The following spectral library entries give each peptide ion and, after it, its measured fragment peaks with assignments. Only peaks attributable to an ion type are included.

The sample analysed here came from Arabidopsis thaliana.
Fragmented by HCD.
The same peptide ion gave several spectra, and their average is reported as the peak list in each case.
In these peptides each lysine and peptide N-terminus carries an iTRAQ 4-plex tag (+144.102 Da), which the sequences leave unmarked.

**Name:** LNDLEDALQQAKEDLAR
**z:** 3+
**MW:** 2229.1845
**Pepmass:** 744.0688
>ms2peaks
• mz:101.071 int:13 <imm Q>
• mz:145.109 int:62 <intact tag>
• mz:175.119 int:73 <y1>
• mz:230.077 int:17 <int. ND>
• mz:245.075 int:12 <int. ED>
• mz:258.195 int:17 <b1>
• mz:343.161 int:32 <int. NDL>
• mz:359.241 int:98 <y3>
• mz:372.240 int:19 <b2>
• mz:474.269 int:21 <y4>
• mz:487.265 int:100 <b3>
• mz:600.350 int:25 <b4>
• mz:844.422 int:58 <b6>
• mz:915.455 int:24 <b7>
How sure: very high, 99%

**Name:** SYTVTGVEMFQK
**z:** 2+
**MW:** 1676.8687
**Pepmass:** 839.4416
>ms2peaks
• mz:129.102 int:5 <int. GV-CO>
• mz:136.075 int:7 <imm Y>
• mz:145.109 int:72 <intact tag>
• mz:157.096 int:4 <int. GV>
• mz:173.128 int:4 <int. TV-CO>
• mz:201.123 int:4 <int. TV>
• mz:204.146 int:33 <a1>
• mz:229.117 int:4 <int. VE>
• mz:232.141 int:65 <b1>
• mz:258.144 int:6 <int. VTG>
• mz:286.139 int:4 <int. GVE>
• mz:291.214 int:62 <y1>
• mz:367.209 int:12 <a2>
• mz:377.194 int:4 <b2-H2O>
• mz:395.204 int:23 <b2>
• mz:401.263 int:15 <y2-H2O>
• mz:419.272 int:13 <y2>
• mz:468.257 int:11 <a3>
• mz:478.241 int:100 <b3-H2O>
• mz:496.251 int:19 <b3>
• mz:566.341 int:21 <y3>
• mz:567.324 int:5 <a4>
• mz:577.308 int:11 <b4-H2O>
• mz:595.320 int:6 <b4>
• mz:678.356 int:7 <b5-H2O>
• mz:697.381 int:14 <y4>
• mz:735.378 int:5 <b6-H2O>
• mz:753.386 int:7 <b6>
• mz:826.422 int:7 <y5>
• mz:982.511 int:6 <y7>
• mz:1083.564 int:6 <y8>
How sure: very high, 99%

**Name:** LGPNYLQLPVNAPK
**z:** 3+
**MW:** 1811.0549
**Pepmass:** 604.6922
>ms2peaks
• mz:136.076 int:29 <imm Y>
• mz:145.109 int:41 <intact tag>
• mz:169.133 int:30 <int. PV-CO>
• mz:194.638 int:4 <y2 2+>
• mz:197.128 int:13 <int. PV>
• mz:230.198 int:5 <a1>
• mz:242.150 int:3 <int. LQ>
• mz:258.193 int:12 <b1>
• mz:291.215 int:44 <y1>
• mz:311.170 int:14 <int. PVN>
• mz:370.258 int:4 <y2-H2O>
• mz:382.208 int:5 <int. PVNA>
• mz:388.267 int:100 <y2>
• mz:459.303 int:10 <y3>
• mz:573.347 int:11 <y4>
• mz:661.377 int:25 <a5>
• mz:672.416 int:5 <y5>
• mz:689.373 int:46 <b5>
• mz:769.471 int:7 <y6>
• mz:802.457 int:8 <b6>
• mz:930.518 int:7 <b7>
How sure: very high, 99%